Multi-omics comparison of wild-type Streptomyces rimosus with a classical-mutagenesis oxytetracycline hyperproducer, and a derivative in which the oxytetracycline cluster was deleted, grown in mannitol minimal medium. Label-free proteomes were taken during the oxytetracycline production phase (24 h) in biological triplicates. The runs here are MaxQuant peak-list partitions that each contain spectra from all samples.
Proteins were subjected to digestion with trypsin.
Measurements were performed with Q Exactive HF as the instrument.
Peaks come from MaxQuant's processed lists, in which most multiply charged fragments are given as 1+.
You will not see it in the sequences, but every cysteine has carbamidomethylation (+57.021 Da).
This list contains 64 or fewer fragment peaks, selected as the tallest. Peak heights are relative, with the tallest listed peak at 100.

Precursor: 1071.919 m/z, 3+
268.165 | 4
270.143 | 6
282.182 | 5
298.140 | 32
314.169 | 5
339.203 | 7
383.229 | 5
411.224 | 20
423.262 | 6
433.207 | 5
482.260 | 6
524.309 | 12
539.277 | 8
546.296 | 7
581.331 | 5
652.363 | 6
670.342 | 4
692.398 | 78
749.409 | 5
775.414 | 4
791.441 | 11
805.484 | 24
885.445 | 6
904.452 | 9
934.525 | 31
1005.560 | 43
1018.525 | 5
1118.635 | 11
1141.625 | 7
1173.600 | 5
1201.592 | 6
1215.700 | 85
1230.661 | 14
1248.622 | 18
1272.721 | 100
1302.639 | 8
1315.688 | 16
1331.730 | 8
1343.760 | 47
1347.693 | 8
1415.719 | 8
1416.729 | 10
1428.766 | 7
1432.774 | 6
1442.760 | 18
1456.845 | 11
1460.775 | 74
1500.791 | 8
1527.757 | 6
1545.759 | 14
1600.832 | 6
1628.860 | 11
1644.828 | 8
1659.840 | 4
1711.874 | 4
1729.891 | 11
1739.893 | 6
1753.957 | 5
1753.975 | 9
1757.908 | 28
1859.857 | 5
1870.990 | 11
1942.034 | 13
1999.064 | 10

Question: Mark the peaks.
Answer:
423.262,y3+ +YIK
524.309,y4+ +T
692.398,y6+ +PA
805.484,y7+ +L
934.525,y8+ +E
1005.560,y9+ +A
1118.635,y10+ +L
1215.700,y11+ +P
1272.721,y12+ +G
1343.760,y13+ +A
1456.845,y14+ +L
1753.975,y17+ +PAE
791.441,b8+
1331.730,b14+
1460.775,b15+ +E
1628.860,b17+ +PA
1757.908,b18+ +E
1870.990,b19+ +L
1942.034,b20+ +A
1999.064,b21+ +G
339.203,b4-H2O+
1442.760,b15-H2O+
1739.893,b18-H2O+
1432.774,a15+
268.165,int GPL
270.143,int PAT
282.182,int PLA
298.140,int EPA
314.169,int AEL
383.229,int LPAT
411.224,int PAEL
433.207,int PATY
482.260,int PAELA
546.296,int PATYI

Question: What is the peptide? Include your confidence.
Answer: IVGSVTPHPGATLTEPAELAGPLAELPATYIK
Probability: 99%
Could also be: none found